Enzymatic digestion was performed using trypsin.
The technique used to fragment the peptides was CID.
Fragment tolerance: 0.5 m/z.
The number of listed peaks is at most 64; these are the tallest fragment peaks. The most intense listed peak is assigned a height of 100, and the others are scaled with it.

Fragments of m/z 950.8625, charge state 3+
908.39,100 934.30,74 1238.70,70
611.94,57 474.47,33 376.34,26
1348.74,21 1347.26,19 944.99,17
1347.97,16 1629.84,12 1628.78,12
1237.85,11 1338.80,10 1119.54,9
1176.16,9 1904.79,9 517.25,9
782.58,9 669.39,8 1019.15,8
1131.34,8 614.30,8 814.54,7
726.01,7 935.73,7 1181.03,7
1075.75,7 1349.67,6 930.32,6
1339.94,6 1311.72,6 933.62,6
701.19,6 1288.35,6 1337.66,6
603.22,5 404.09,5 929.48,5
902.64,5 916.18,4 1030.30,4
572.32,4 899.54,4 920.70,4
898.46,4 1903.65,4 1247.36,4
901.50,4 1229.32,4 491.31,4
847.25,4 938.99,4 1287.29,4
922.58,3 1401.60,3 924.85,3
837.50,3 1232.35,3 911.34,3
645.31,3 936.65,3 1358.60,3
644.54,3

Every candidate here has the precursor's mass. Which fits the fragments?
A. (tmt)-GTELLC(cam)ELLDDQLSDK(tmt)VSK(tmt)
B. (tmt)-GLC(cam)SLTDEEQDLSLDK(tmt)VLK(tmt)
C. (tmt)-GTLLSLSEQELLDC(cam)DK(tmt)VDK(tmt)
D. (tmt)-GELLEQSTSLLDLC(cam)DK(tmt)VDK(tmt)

C, peptide (tmt)-GTLLSLSEQELLDC(cam)DK(tmt)VDK(tmt). Matched b and y ions: 4 for A, 2 for B, 25 for C and 13 for D.

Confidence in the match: almost certain, 99%
Labelled peaks:
* 376.34 = y1
* 474.47 = y4++
* 491.31 = y2
* 572.32 = y3-H2O
* 611.94 = y6++
* 614.30 = b4
* 644.54 = b10++
* 669.39 = y7++
* 726.01 = y8++
* 782.58 = y9++
* 814.54 = b6
* 847.25 = y10++
* 901.50 = b7
* 944.99 = precursor-H2O+++
* 1019.15 = y13++
* 1075.75 = y14++
* 1119.54 = y15++
* 1131.34 = b16++
* 1232.35 = y17++
* 1237.85 = b18++
* 1337.66 = y7
* 1628.78 = b13
* 1629.84 = b13 isotope